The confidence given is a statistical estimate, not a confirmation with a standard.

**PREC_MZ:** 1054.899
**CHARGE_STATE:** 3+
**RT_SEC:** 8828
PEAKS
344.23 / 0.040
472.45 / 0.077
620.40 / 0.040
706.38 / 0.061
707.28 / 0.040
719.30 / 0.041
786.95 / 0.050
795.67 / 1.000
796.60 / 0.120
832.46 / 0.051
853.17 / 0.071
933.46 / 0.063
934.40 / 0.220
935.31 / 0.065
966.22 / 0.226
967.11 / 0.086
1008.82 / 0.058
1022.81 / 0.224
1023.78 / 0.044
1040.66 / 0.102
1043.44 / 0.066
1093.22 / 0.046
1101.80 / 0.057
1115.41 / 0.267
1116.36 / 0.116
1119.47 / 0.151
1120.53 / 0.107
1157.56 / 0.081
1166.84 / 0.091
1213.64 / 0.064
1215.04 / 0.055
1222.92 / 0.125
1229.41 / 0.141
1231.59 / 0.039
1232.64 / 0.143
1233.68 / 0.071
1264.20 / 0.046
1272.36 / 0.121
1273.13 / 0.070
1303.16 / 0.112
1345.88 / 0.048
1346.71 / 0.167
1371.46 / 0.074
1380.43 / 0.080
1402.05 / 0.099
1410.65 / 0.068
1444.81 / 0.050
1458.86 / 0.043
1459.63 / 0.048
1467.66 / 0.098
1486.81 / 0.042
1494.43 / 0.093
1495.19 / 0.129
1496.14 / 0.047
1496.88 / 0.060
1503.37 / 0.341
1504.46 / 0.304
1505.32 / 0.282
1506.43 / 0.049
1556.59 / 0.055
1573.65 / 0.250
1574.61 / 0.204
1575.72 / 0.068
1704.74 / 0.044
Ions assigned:
- 344.23: b1
- 620.40: y5
- 706.38: b4
- 719.30: y6
- 795.67: y11++
- 832.46: y7
- 853.17: y12++
- 933.46: y8
- 934.40: b5
- 935.31: b5 M+1
- 966.22: b12++
- 1022.81: b13++
- 1119.47: y9
- 1120.53: y9 M+1
- 1157.56: b15-NH3++ or b15-H2O++
- 1222.92: b16++
- 1229.41: y18++
- 1231.59: b8
- 1232.64: y10
- 1233.68: y10 M+1
- 1272.36: b17++
- 1303.16: y19++
- 1380.43: b19++
- 1458.86: b10
- 1495.19: b21++
- 1573.65: b11
- 1574.61: b11 M+1
- 1704.74: y12
Ranking:
1. [+229.1629]-NQSFC[+125.0477]PTVNLDK[+229.1629]LWTLVSEQTR [99%]
Elemental formula: C135[13C]8H226N34[15N]2O42S
Explained intensity: 53%
Backbone bonds with an ion: 15 of 21
From protein: Large ribosomal subunit protein uL15 (Rpl27a, P14115)
Protein positions: 66-87
Measured neutral mass: 3161.675 Da

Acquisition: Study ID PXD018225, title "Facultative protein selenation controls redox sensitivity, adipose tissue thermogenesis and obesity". Taxon: Mus musculus. The digest was prepared with trypsin. Fragmentation was carried out by CID, with LTQ Orbitrap Velos as the instrument. Fragments were measured at unit resolution, so match them within 0.5 m/z.